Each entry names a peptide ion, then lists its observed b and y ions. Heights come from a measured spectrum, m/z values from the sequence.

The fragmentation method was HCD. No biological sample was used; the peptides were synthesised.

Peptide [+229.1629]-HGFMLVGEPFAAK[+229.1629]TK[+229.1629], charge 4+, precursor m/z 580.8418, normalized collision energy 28
286.16 4 b3++
351.68 22 b4++
367.23 1 b1
376.28 2 y1
407.60 30 y7+++
408.23 26 b5++
417.79 4 y3++
424.25 1 b2
453.31 8 y4++
457.76 6 b6++
477.32 3 y2
486.27 10 b7++
488.83 16 y5++
550.79 7 b8++
562.37 12 y6++
571.32 9 b3
610.89 100 y7++
675.41 8 y8++
702.36 20 b4
703.92 52 y9++
753.46 13 y10++
810.00 2 y11++
815.44 14 b5
914.51 4 b6
971.53 2 b7
1100.58 5 b8

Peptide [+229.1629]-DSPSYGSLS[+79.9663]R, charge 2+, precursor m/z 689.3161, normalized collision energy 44
175.12 27 y1
345.20 100 b1
432.23 20 b2
455.20 4 y3
529.28 5 b3
616.31 18 b4
779.38 5 b5
836.40 7 b6
923.43 4 b7

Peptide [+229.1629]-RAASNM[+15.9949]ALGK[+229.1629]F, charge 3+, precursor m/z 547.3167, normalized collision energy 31
166.09 3 y1
347.23 2 y4++
365.21 9 b5++
438.73 25 b6++
474.25 28 b7++
523.34 14 y2
530.79 21 b8++
559.30 3 b9++
580.37 100 y3
615.38 2 b4
693.45 46 y4
729.42 8 b5
737.93 1 b10++
764.49 22 y5
876.46 1 b6
947.49 4 b7

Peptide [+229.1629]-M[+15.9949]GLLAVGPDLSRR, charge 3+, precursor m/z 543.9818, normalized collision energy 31
175.12 30 y1
266.17 100 y4++
372.21 30 y6++
400.72 50 y7++
450.26 20 y8++
547.31 20 b3
627.37 20 y12++
660.40 30 b4
728.41 20 b12++
731.43 50 b5
743.42 10 y6
800.44 20 y7
830.50 20 b6
887.52 10 b7
1099.60 10 b9

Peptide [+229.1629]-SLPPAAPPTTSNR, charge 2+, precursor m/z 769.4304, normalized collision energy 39
175.12 14 y1
289.16 4 y2
317.20 100 b1
338.17 2 y6++
376.19 2 y3
386.70 11 y7++
430.29 77 b2
477.24 3 y4
506.26 5 y10++
527.34 5 b3
554.79 16 y11++
578.29 1 y5
675.34 8 y6
695.43 11 b5
766.47 16 b6
772.39 34 y7
843.43 9 y8
914.47 8 y9
1011.52 21 y10
1108.57 51 y11
1221.66 5 y12

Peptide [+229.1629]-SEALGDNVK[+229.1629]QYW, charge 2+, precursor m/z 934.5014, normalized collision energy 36
205.10 6 y1
317.20 31 b1
368.16 3 y2
446.24 83 b2
517.28 85 b3
630.37 53 b4
686.90 89 b9++
687.39 46 b5
750.92 95 b10++
802.41 100 b6
832.46 43 b11++
853.48 48 y4
916.46 58 b7
952.55 12 y5
1015.53 36 b8
1066.59 37 y6
1181.62 7 y7
1238.64 33 y8
1351.72 16 y9
1372.78 3 b9
1422.76 13 y10
1551.80 7 y11

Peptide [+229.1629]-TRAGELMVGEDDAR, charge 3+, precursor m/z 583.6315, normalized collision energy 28
175.12 5 y1
246.16 76 y2
361.18 8 y3
372.71 6 b5++
429.26 2 b6++
476.21 2 y4
494.78 8 b7++
544.31 10 b8++
572.82 4 b9++
637.34 7 b10++
662.27 9 y6
694.86 15 b11++
752.37 100 b12++
761.34 4 y7
787.89 3 b13++
892.38 2 y8
988.54 1 b7
1005.47 2 y9

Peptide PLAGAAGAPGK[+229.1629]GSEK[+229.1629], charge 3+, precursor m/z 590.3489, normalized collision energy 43
211.14 56 b2
282.18 15 b3
339.20 14 b4
376.28 33 y1
410.24 6 b5
503.82 5 y5++
505.32 8 y2
532.33 9 y6++
538.30 2 b7
580.86 100 y7++
592.35 5 y3
609.34 3 b8
616.37 12 y8++
644.88 20 y9++
649.37 16 y4
680.40 19 y10++
715.92 6 y11++
744.43 15 y12++
779.95 16 y13++
836.49 2 y14++
1063.65 3 y6
1160.70 7 y7

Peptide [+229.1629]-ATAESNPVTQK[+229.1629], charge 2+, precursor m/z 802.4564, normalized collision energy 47
301.21 99 b1
376.28 78 y1
402.26 82 b2
473.29 68 b3
504.33 36 y2
602.33 100 b4
605.38 58 y3
689.37 49 b5
704.45 9 y4
801.50 35 y5
803.41 85 b6
900.46 13 b7

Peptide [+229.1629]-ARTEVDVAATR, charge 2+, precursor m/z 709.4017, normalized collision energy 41
175.12 78 y1
276.17 8 y2
301.21 12 b1
347.20 7 y3
393.74 2 b5++
418.24 8 y4
451.25 90 b6++
457.31 10 b2
500.78 22 b7++
517.31 100 y5
536.30 36 b8++
559.30 3 y10++
571.82 15 b9++
632.34 11 y6
687.40 27 b4
731.40 12 y7
786.47 6 b5
860.45 9 y8
901.49 74 b6
961.49 12 y9
1000.56 10 b7
1071.60 10 b8
1142.64 6 b9

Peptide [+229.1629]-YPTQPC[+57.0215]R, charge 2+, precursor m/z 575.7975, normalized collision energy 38
175.12 30 y1
335.15 1 y2
379.68 2 y6++
393.23 72 b1
432.20 15 y3
490.29 3 b2
560.26 4 y4
591.33 15 b3
661.31 5 y5
719.39 39 b4
758.36 100 y6
976.48 7 b6

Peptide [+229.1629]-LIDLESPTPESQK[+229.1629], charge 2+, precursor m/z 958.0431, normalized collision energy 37
343.25 64 b1
376.28 32 y1
456.34 26 b2
504.33 12 y2
571.37 100 b3
591.37 31 y3
684.45 21 b4
720.41 3 y4
813.49 36 b5
817.46 52 y5
900.52 21 b6
918.51 5 y6
997.58 3 b7
1015.56 26 y7
1098.62 7 b8
1102.59 16 y8
1231.64 6 y9
1324.72 2 b10
1344.72 8 y10
1459.75 5 y11
1572.83 3 y12